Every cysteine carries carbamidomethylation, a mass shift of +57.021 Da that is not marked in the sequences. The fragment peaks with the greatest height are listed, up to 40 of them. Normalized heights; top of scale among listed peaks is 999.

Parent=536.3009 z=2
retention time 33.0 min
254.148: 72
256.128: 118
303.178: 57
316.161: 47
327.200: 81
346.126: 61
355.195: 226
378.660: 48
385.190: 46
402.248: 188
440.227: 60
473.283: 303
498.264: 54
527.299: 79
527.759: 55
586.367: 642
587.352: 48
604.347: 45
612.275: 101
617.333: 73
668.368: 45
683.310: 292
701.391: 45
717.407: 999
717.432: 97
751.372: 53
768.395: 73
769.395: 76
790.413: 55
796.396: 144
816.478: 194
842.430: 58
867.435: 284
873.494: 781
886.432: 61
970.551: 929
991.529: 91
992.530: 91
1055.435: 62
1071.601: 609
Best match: TPGVMLAVGAR (prob. 0.99)
Modified residues: none | Monoisotopic mass: 1070.5906 Da | Precursor mass error: -3.2 ppm | Matched intensity: 72% | Backbone bonds with an ion: 8 of 10 | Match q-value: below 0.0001 | From protein: DadA-related amino acid oxidase (CCNA_02414, A0A0H3C908) | Residues: 288-298 | Taxon: Caulobacter vibrioides
Ion assignments: internal PGV 254.15 | b3 256.13 | y3 303.18 | a4 327.20 | b4 355.20 | internal PGVM 385.19 | y4 402.25 | y5 473.28 | parent-H2O++ 527.30 | y6 586.37 | y7 717.41 | y8 816.48 | y9 873.49 | y10 970.55 | parent 1071.60

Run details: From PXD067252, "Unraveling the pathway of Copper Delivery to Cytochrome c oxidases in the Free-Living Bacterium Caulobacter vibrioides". The sample was sourced from Caulobacter vibrioides NA1000. The peptides come from proteins digested with trypsin. The peptides were measured on timsTOF Pro.